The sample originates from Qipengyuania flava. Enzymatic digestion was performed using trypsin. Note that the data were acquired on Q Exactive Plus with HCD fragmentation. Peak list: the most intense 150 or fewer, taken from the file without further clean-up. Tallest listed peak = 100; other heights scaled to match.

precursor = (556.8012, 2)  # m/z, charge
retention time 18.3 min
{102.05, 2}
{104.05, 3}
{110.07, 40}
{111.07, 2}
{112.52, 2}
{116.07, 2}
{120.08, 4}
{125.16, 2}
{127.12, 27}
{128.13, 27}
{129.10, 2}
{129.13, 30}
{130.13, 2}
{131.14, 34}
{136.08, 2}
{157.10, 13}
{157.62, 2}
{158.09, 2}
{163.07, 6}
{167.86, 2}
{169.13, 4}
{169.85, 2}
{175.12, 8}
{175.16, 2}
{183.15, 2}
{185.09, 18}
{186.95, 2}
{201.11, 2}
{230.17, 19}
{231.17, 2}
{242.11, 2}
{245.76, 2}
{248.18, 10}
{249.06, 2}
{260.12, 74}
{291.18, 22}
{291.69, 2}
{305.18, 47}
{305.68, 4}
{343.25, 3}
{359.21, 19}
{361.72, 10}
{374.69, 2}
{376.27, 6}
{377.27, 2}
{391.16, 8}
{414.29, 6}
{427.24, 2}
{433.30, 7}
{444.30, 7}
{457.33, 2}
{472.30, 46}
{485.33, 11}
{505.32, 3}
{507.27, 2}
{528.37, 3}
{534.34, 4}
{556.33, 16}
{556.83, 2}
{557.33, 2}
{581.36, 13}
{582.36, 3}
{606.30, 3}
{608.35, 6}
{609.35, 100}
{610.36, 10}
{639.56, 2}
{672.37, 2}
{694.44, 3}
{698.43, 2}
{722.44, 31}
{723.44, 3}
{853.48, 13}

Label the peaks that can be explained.
163.07 y(2); 260.12 y(3); 391.16 y(4); 359.21 b(1); 472.30 b(2); 609.35 b(3); 722.44 b(4); 361.72 b(4)++; 853.48 b(5); 427.24 b(5)++; 242.11 y(3)-H2O; 444.30 a(2); 581.36 a(3); 694.44 a(4); 157.10 int PS-CO; 185.09 int PS; 102.05 immonium E; 104.05 immonium M; 110.07 immonium H; 230.17 whole tag; 127.12 reporter; 128.13 reporter; 129.13 reporter; 130.13 reporter; 131.14 reporter; 111.07 immonium H isotope; 231.17 whole tag isotope; 582.36 a(3) isotope; 610.36 b(3) isotope; 723.44 b(4) isotope

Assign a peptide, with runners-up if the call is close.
{"[+229.1629]-EIHIMPSG": "almost certain"}

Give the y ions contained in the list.
y2, y3 and y4.

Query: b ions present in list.
b1, b2, b3, b4 and b5.

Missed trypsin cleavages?
None.